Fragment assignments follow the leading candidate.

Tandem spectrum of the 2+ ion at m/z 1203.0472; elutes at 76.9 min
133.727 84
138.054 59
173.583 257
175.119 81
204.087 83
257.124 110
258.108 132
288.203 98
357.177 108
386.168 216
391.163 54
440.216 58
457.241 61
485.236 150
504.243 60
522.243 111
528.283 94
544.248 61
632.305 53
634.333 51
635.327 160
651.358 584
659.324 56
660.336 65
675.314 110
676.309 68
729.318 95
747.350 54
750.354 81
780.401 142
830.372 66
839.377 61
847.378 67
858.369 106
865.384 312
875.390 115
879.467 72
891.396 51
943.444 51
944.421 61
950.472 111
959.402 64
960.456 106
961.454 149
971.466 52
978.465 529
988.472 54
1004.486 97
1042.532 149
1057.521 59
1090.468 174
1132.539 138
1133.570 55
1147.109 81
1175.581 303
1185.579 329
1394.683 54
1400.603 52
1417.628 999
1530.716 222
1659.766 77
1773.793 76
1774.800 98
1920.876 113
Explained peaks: 175.12 y1+, 257.12 b3+, 258.11 QE internal, 288.20 y2+, 357.18 QEV internal, 386.17 b4+, 391.16 FNE internal, 457.24 a5+, 485.24 b5+, 504.24 QEVF internal, 632.31 b6+, 634.33 y5-NH3+, 651.36 y5+, 729.32 b7-NH3+, 780.40 y6+, 830.37 y13++, 858.37 b8-NH3+, 875.39 b8+, 879.47 y7+, 988.47 b9+, 1042.53 y8+, 1400.60 y11-NH3+, 1417.63 y11+, 1530.72 y12+, 1659.77 y13+, 1773.79 y14+, 1774.80 y14+ isotope, 1920.88 y15+
Sequence: GAQEVFNELPC[+45.9877]EYVEPHELR, probability 0.99
Chemical formula: C105H157N27O34S2
Calculated monoisotopic mass: 2404.0828 Da
Mass error: -1.2 ppm
Matched intensity: 49%
Cleavages seen: 13 of 19
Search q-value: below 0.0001
Protein's organism: Mus musculus
Order not shown by the fragments: G1-Q3, P10-E12, P16-E18

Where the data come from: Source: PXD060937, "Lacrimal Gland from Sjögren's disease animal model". Taxon: Mus musculus. Lacrimal glands lysed in 8 M urea buffer, sonicated; 200 µg protein digested with trypsin/Lys-C on S-Trap; nanoLC (C18, 120 min gradient) on Orbitrap Fusion, DDA top-20 HCD, label-free quantitation. Recorded for this sample: material: lacrimal gland; strain: NOR/LtJ (NOD-derived); health: Sjögren's disease model (dry eye); time: 38 weeks of age; extract: urea lysate, S-Trap tryptic digest. Digestion enzyme: trypsin. Spectra were recorded on Orbitrap Fusion ETD using HCD fragmentation.